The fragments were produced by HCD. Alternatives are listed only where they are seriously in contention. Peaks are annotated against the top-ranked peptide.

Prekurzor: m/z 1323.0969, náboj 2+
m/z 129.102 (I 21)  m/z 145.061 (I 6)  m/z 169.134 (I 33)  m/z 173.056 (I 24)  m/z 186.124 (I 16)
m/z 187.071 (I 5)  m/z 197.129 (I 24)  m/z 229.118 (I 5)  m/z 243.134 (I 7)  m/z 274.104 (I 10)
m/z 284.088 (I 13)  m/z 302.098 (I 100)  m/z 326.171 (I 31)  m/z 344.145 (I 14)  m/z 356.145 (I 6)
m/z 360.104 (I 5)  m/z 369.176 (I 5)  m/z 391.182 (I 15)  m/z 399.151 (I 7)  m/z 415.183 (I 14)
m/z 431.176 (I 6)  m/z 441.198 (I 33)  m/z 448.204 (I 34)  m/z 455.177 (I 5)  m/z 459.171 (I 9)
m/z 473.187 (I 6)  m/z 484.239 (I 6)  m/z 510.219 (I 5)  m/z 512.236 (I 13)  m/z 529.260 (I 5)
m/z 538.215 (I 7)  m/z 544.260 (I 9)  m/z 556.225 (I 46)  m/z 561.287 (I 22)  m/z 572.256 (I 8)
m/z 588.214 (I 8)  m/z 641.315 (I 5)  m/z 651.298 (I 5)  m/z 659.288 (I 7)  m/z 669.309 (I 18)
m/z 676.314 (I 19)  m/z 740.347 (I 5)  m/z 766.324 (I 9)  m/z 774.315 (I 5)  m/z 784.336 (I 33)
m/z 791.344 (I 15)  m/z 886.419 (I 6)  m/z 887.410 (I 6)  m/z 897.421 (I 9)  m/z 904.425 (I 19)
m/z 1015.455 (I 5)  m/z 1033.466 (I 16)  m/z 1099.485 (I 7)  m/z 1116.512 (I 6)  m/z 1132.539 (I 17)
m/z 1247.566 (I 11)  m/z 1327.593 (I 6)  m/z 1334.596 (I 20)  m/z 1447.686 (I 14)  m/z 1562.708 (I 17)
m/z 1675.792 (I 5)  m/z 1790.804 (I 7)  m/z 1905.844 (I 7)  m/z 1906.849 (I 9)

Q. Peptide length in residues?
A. 24 residues.

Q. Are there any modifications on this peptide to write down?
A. No modification to report.

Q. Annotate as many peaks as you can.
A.
y3: 391.182
y4: 448.204
y5: 561.287
y6: 676.314
y7: 791.344
y8: 904.425
y9: 1033.466
y10: 1132.539
y11: 1247.566
y12: 1334.596
y13: 1447.686
y14: 1562.708
y15: 1675.792
y16: 1790.804
y17: 1905.844
b2: 173.056
b3: 302.098
b4: 415.183
b5: 512.236
b7: 740.347
y4-17: 431.176
y5-17: 544.260
y6-17: 659.288
y7-17: 774.315
y8-18: 886.419
y9-18: 1015.455
b3-18: 284.088
a2: 145.061
a3: 274.104
a5: 484.239
int. PV-28: 169.134
int. GK: 186.124
int. GE: 187.071
int. PV: 197.129
int. VE: 229.118
int. EL: 243.134
int. PVE: 326.171
int. VED: 344.145
int. EDD: 360.104
int. PVED: 441.198
int. VEDD: 459.171
int. EDDI: 473.187
int. PVEDD: 556.225
int. PVEDDI: 669.309
y17 13C: 1906.849

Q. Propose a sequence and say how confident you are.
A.
1. DGELPVEDDIDLSDVELDDLGKDE, 99%

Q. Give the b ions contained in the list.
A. b2, b3, b4, b5 and b7.

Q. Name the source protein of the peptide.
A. Protein disulfide-isomerase A6 (PDIA6, Q15084), residues 416 to 439.

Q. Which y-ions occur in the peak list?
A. y3, y4, y5, y6, y7, y8, y9, y10, y11, y12, y13, y14, y15, y16 and y17.